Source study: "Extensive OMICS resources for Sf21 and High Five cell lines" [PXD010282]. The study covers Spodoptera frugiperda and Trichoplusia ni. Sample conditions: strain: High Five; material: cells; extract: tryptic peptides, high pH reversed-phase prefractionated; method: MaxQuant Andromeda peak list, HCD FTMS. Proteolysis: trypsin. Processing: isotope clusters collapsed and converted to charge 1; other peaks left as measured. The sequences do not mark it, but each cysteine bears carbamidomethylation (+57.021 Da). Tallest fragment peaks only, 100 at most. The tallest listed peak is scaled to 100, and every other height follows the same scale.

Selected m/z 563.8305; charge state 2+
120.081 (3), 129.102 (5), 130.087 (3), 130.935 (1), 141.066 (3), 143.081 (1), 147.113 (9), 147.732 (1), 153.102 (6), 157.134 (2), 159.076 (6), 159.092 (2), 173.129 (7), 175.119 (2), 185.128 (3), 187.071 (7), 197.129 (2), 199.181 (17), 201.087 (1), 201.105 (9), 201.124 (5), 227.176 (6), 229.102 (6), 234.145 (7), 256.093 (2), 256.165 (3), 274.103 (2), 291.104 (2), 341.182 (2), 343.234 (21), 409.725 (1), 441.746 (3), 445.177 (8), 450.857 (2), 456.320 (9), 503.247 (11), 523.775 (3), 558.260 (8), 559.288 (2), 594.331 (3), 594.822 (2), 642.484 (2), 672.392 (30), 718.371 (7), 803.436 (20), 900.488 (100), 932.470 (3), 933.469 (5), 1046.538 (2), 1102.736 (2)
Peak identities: 147.11 y1, 343.23 y3, 456.32 y4, 672.39 y6, 803.44 y7, 900.49 y8, 227.18 b2, 129.10 y1-18, 130.09 y1-17, 441.75 y8-18(2+), 199.18 a2, 197.13 internal-PV, 201.11 internal-PM-28, 229.10 internal-PM, 445.18 internal-PMTD, 558.26 internal-PMTDI
Proposed peptide: LLPMTDIPVK (99%)
Share of listed intensity explained: 69%; Order taken from the database: T5-D6, P8-V9